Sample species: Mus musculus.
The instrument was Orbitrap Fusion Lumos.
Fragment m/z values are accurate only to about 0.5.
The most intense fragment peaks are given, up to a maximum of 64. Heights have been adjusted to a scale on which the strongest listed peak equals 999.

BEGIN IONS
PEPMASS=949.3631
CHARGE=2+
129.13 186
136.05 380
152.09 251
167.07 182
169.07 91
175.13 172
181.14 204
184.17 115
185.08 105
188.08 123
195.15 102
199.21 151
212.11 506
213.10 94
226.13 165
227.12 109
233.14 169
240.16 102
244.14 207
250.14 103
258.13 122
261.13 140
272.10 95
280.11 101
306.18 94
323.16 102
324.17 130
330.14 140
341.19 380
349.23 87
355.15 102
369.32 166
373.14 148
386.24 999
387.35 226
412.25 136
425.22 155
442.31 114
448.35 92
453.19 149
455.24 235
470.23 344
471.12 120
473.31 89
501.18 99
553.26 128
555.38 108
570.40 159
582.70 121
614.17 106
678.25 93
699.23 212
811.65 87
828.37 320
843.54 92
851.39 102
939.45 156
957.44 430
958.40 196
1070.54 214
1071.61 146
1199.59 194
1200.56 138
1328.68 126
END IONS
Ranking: {"MEPNEELEEEDS(+79.97)PGGR": "99%"}
Cleavages seen: 5 of 15; Protein match: UPF0696 protein C11orf68 homolog (Bles03, Q8VD62); Location: 48-63; Species: Mus musculus; Neutral mass: 1896.712 Da; Residues whose order the peaks leave open: M1-E2, P3-L7, E8-D11, P13-G15
Peak identities: y1 175.13; a2 233.14; b2 261.13; y3-NH3 272.10; a3 330.14; y4 386.24; y4 iso1 387.35; y5-H3PO4 or b4-NH3 455.24; y5 553.26; y6-H3PO4 570.40; y7-H3PO4 699.23; y8-H3PO4 828.37; b7 843.54; y9-H3PO4 957.44; y9-H3PO4 iso1 958.40; y10-H3PO4 1070.54; y10-H3PO4 iso1 1071.61; y11-H3PO4 1199.59; y11-H3PO4 iso1 1200.56; y12-H3PO4 or b11-NH3 1328.68